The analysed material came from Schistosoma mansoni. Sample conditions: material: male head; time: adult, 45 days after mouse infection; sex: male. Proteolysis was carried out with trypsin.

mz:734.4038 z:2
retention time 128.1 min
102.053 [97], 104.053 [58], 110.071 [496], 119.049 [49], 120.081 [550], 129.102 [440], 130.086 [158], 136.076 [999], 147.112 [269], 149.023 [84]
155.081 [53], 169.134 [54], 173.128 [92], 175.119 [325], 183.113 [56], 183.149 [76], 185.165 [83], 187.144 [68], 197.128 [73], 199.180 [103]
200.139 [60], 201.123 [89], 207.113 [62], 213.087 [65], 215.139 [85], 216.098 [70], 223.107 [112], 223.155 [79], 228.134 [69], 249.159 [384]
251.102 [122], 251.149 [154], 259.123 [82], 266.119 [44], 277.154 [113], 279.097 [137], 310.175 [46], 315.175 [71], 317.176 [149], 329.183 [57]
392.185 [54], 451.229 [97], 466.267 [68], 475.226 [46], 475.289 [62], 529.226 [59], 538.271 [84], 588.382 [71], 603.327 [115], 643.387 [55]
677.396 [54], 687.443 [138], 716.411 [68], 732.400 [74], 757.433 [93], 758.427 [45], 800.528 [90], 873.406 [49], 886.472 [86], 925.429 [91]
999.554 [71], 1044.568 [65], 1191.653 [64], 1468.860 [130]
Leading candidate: YIFSQILHGYVK
Certainty: secure
PTMs: none | Molecular formula: C72H106N16O17 | Mass error: +0.6 ppm | Share of listed intensity explained: 51% | Backbone bonds with an ion: 5 of 11 | Observed mass: 1466.793 Da | Order not shown by the fragments: Y1-I2, F3-I6, G9-V11
Labelled peaks: 136.076: imm(Y) | 120.081: imm(F) | 110.071: imm(H) | 129.102: y1-18 | 249.159: a2 | 147.112: y1 | 130.086: y1-17 | 251.149: internal-LH | 603.327: y5 | 277.154: b2 | 223.155: internal-LH-28 | 216.098: internal-SQ | 716.411: y6 | 466.267: y4 | 1191.653: y10 | 329.183: internal-SQI